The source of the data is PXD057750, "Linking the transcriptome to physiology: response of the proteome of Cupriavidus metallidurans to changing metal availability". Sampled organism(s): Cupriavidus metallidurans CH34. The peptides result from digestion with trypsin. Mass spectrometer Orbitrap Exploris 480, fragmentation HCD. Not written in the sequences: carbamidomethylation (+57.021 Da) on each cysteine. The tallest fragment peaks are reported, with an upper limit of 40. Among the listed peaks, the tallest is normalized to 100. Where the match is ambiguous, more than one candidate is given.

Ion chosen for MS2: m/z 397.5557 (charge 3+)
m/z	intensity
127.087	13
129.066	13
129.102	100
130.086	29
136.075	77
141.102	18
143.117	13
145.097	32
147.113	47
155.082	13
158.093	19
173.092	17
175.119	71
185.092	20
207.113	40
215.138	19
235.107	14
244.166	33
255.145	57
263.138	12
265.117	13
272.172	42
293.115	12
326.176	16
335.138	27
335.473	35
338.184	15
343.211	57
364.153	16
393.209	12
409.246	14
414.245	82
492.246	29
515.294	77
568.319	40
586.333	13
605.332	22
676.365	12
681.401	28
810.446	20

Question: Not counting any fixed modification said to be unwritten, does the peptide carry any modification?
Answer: No modifications to list.

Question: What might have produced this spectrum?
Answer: KAYELATAAPR
Certainty: firm

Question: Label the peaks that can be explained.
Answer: imm(Y) (136.075), int(AT-CO) (145.097), int(AT-H2O) (155.082), y1-NH3 (158.093), int(AT) (173.092), y1 (175.119), int(AY-CO) (207.113), int(AY) (235.107), y2-NH3 (255.145), int(YE-CO) (265.117), y2 (272.172), int(YE) (293.115), y3 (343.211), int(AYE) (364.153), y4 (414.245), b4 (492.246), y5 (515.294), y6-H2O (568.319), y6 (586.333), b5 (605.332), b6 (676.365), y7-H2O (681.401), y8-H2O (810.446)

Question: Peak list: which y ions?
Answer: y1, y2, y3, y4, y5 and y6.

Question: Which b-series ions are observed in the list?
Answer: b4, b5 and b6.

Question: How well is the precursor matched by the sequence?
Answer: The calculated m/z is 397.5558, so the error is -0.2 ppm.